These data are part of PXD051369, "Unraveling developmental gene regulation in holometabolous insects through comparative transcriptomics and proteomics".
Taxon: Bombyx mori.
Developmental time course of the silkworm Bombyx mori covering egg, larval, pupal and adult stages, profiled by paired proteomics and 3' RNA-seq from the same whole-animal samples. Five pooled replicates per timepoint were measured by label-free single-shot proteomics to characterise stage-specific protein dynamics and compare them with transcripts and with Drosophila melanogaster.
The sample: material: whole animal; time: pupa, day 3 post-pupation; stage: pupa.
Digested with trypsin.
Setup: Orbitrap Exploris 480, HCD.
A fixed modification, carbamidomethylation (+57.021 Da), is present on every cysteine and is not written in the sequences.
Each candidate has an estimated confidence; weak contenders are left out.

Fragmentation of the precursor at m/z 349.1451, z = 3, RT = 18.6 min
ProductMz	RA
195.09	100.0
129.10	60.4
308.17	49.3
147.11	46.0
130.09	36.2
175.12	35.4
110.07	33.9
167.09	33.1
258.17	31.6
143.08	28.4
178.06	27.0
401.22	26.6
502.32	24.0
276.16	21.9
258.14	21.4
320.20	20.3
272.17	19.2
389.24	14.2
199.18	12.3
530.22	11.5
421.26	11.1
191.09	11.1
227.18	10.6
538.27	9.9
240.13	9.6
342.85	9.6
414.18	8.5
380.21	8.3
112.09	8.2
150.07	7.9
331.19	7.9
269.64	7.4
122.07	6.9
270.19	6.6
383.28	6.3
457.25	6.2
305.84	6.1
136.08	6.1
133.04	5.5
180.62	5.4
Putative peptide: SMCEHPER
Estimated probability: 70%
Annotation: imm H at 110.07 | imm R-NH3 at 112.09 | imm C(cam) at 133.04 | y1+ at 175.12 | a2+ at 191.09 | y4++ at 269.64 | y3+ at 401.22 | y6++ at 414.18 | y4+ at 538.27